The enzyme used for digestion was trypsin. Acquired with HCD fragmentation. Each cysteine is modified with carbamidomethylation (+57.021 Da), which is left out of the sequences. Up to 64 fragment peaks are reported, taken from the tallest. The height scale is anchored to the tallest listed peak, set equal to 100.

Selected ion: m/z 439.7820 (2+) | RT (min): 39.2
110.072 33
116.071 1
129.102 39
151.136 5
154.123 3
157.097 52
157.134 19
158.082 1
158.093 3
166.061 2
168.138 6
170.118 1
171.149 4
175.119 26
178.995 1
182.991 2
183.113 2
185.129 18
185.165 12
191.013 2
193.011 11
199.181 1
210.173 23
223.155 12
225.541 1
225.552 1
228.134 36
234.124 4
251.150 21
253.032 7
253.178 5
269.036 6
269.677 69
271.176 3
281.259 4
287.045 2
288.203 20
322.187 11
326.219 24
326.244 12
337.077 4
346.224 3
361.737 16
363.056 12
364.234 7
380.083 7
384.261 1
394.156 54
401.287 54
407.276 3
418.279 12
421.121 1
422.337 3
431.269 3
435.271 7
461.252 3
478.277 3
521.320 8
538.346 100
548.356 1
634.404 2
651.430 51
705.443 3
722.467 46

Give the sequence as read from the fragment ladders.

For the precursor at m/z 439.7820 in charge state 2+, the neutral mass is 877.549 Da.

y series, C-terminal end first, starting from the mass of water plus a proton (19.018):
y1 175.119: +156.101 = R
y2 288.203: +113.084 = L/I
y3 401.287: +113.084 = L/I
y4 538.346: +137.059 = H
y5 651.430: +113.084 = L/I
From: last y ion; to: whole peptide (MH+); difference: 227.13 = a gap (could be A + R, or L/I + N, or Q + V, in either order)

b ions in order from the N-terminus, measured from a proton (1.007):
b2 228.134: +227.127 = a gap (could be A + R, or L/I + N, or Q + V, in either order)
b4 478.277: +250.143 = a gap (could be H + L/I, in either order)
From the last b ion to the whole peptide (MH+ - H2O): 382.27 = a stretch of undetermined residues

Together the steps give (227.127 Da)LHLLR, with each open stretch written as its mass. L stands for leucine or isoleucine, which have the same mass.

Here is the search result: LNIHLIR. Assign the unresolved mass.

Gap 227.127 -> LN (227.127)
The peptide's calculated mass is 877.550 Da.

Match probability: 0.98
Peaks accounted for:
538.35: y4
269.68: y4 2+
401.29: y3
651.43: y5
228.13: b2
110.07: imm(H)
175.12: y1
326.22: y5 2+
251.15: int. IH
288.20: y2
223.16: int. IH-CO
521.32: y4-NH3
364.23: int. IHL
478.28: b4
271.18: y2-NH3
431.27: p-NH3 2+
461.25: b4-NH3
158.09: y1-NH3
634.40: y5-NH3
384.26: y3-NH3